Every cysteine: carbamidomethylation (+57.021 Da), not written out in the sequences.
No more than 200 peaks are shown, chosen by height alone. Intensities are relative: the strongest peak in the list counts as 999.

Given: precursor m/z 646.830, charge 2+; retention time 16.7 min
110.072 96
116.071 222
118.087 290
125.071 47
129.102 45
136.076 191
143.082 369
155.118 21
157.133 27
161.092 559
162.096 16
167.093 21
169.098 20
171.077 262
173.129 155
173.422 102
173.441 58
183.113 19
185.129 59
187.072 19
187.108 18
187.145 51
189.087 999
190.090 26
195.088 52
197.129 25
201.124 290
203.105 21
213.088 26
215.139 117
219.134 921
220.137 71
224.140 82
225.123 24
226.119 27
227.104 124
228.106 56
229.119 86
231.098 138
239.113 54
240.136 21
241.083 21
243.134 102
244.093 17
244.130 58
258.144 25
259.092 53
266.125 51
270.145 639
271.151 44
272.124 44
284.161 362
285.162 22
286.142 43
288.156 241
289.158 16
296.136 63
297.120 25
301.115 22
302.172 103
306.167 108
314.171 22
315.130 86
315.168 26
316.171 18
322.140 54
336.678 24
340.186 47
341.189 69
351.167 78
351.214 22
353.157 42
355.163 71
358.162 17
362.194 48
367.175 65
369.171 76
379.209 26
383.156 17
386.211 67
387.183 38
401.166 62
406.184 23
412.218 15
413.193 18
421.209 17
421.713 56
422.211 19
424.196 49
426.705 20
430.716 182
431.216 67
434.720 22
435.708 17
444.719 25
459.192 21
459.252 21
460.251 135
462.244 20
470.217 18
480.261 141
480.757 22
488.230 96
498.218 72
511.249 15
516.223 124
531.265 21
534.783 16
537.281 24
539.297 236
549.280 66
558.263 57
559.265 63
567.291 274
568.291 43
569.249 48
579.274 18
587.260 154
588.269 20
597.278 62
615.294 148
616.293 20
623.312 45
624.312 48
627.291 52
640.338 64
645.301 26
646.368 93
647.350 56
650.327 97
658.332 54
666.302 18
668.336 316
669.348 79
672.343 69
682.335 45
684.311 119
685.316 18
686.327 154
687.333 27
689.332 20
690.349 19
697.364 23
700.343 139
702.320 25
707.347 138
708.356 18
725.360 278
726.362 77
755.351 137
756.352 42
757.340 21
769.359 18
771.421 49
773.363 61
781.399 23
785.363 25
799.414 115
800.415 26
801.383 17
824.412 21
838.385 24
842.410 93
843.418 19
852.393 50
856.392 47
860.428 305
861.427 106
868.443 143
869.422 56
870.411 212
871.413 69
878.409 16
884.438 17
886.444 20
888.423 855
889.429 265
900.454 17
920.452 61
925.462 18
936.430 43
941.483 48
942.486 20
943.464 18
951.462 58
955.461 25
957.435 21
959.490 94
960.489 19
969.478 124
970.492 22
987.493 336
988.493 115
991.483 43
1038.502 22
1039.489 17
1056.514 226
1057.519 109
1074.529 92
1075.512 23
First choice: STLAGHTGYVSTV
Match confidence: very strong
Also possible: none in contention
Modified residues: none; Chemical formula: C56H89N15O20; Monoisotopic mass: 1291.6408 Da; Share of listed intensity explained: 55%; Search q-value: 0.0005; Observed mass: 1291.645 Da; Peptide ends: one end was not made by the enzyme
Fragment assignments:
mz,ion
110.07,imm H
118.09,y1
136.08,imm Y
157.13,internal LA-CO
161.09,a2
162.10,a2 M+1
167.09,internal GH-CO
169.10,internal VS-H2O
171.08,b2-H2O
185.13,internal LA
187.11,internal VS
187.15,internal TL-CO
189.09,b2
190.09,b2 M+1
195.09,internal GH
197.13,internal TL-H2O
201.12,y2-H2O
215.14,internal TL
219.13,y2
220.14,y2 M+1
239.11,internal HT
266.13,internal AGH
284.16,b3-H2O
285.16,b3-H2O M+1
288.16,y3-H2O
289.16,y3-H2O M+1
296.14,internal GHT
302.17,b3
306.17,y3
322.14,internal TGY
353.16,internal GHTG
367.18,internal AGHT
379.21,internal LAGH
412.22,b5-H2O
421.21,internal TGYV
435.71,b9-H2O++
444.72,b9++
539.30,a6
549.28,b6-H2O
567.29,b6
568.29,b6 M+1
650.33,b7-H2O
668.34,b7
697.36,a8
707.35,b8-H2O
708.36,b8-H2O M+1
725.36,b8
726.36,b8 M+1
860.43,a9
861.43,a9 M+1
870.41,b9-H2O
871.41,b9-H2O M+1
888.42,b9
889.43,b9 M+1
920.45,y9
969.48,b10-H2O
987.49,b10
988.49,b10 M+1
991.48,y10
1056.51,b11-H2O
1057.52,b11-H2O M+1
1074.53,b11

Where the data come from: The specimen is from Arabidopsis thaliana. Digestion enzyme: trypsin. Spectra were recorded on Q Exactive using HCD fragmentation.